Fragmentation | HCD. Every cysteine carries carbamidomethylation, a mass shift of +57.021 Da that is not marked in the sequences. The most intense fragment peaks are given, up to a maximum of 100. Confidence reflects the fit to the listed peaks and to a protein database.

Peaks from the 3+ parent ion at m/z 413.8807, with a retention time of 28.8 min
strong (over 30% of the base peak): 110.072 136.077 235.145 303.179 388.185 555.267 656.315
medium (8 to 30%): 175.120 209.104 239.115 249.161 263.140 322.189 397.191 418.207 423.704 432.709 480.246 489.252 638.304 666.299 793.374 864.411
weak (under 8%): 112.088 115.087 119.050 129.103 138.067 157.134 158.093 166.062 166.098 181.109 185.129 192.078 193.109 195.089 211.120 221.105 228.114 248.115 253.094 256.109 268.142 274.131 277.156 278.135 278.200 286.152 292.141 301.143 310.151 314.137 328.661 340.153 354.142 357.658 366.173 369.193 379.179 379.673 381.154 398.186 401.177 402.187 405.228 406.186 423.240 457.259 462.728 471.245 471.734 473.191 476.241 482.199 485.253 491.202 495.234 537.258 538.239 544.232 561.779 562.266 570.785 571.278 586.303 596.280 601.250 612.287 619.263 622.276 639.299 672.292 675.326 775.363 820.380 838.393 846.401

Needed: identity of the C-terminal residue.
That is arginine (R).

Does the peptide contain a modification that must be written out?
None to report.

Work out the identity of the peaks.
175.12 y1
303.18 y3
418.21 y4
555.27 y5
278.14 y5²⁺
656.32 y6
328.66 y6²⁺
793.37 y7
397.19 y7²⁺
864.41 y8
432.71 y8²⁺
489.25 y9²⁺
570.79 y10²⁺
263.14 b2
158.09 y1-NH3
286.15 y3-NH3
401.18 y4-NH3
537.26 y5-H2O
538.24 y5-NH3
638.30 y6-H2O
775.36 y7-H2O
388.19 y7-H2O²⁺
846.40 y8-H2O
423.70 y8-H2O²⁺
480.25 y9-H2O²⁺
561.78 y10-H2O²⁺
562.27 y10-NH3²⁺
235.15 a2
157.13 int LA-CO
181.11 int AH-CO
185.13 int LA
209.10 int AH
211.12 int HT-CO
221.11 int HT-H2O
239.12 int HT
249.16 int YL-CO
253.09 int HD
277.16 int YL
292.14 int AHT-H2O
310.15 int AHT
322.19 int LAH
354.14 int THD
381.15 int HDGA
423.24 int LAHT
485.25 int YLAH
491.20 int HTHD
110.07 Imm-H
112.09 Imm-R-NH3
136.08 Imm-Y

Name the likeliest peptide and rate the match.
VYLAHTHDGAR [confident]

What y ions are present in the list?
y1, y3, y4, y5, y6, y7, y8, y9 and y10.